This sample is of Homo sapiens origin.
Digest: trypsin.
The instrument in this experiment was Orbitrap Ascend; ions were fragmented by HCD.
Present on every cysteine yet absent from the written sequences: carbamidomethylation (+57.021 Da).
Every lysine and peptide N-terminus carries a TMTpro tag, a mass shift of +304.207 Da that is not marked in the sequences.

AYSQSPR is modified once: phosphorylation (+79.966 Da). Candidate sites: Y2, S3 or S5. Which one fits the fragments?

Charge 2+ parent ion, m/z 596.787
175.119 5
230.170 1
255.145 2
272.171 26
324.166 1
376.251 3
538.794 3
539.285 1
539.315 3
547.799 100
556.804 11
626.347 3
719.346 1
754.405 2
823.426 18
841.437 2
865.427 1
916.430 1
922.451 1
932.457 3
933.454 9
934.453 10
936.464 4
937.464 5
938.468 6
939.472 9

Evidence: b3+ at 626.347 and b4+ at 754.405. Fits S5. Does not fit S3. Take b2+ at 539.315, b3+ at 626.347 and b4+ at 754.405: this evidence fits S5 and not Y2. The site is S5: AYSQS[Phospho]PR.

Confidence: very high
Explained peaks:
ion	m/z
y1+	175.119
y2-NH3+	255.145
y2+	272.171
b1+	376.251
b2+	539.315
precursor-H3PO4++	547.799
b3+	626.347
y6-H3PO4+	719.346
b4+	754.405
b5-H3PO4+	823.426